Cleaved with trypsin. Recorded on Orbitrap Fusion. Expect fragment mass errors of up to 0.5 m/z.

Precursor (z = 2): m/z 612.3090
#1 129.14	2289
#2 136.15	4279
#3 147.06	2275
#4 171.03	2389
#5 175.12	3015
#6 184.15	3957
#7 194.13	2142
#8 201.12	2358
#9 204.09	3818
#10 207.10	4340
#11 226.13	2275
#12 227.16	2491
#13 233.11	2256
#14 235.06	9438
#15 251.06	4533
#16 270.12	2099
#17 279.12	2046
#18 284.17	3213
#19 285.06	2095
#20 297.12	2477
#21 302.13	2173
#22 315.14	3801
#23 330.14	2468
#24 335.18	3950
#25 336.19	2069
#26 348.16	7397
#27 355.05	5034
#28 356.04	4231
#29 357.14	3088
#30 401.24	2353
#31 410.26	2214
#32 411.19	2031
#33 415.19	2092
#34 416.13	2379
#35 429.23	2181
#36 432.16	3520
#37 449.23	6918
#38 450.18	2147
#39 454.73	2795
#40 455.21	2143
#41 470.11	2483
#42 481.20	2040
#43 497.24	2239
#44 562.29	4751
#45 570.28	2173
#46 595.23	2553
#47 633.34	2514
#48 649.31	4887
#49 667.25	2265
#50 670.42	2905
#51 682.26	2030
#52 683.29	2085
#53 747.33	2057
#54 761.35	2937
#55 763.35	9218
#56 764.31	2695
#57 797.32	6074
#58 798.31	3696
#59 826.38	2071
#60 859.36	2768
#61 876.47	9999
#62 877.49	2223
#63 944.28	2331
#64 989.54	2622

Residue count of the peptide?
Number of residues: 11.

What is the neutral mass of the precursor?
The neutral mass is 1222.603 Da, from (m/z − 1.00728) × 2.

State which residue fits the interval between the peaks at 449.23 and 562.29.
It works out to 113.06, which fits leucine or isoleucine (L/I) (residue mass 113.08).

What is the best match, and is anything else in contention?
M(ox)SIINSINMGK
Chance of being right: 99%

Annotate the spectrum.
  129.14 y1-18
  147.06 y1
  204.09 y2
  207.10 a2
  235.06 b2
  330.14 b3-18
  335.18 y3
  348.16 b3
  449.23 y4
  450.18 y4 iso1
  562.29 y5
  649.31 y6
  763.35 y7
  764.31 y7 iso1
  876.47 y8
  877.49 y8 iso1
  989.54 y9

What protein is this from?
Alpha-1,4 glucan phosphorylase (Tery_0218, Q119W7), residues 800 to 810.

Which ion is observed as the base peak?
Peak at m/z 876.47, assigned y8: the last 8 residues (INSINMGK), charge 1+.

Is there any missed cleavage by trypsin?
It has none.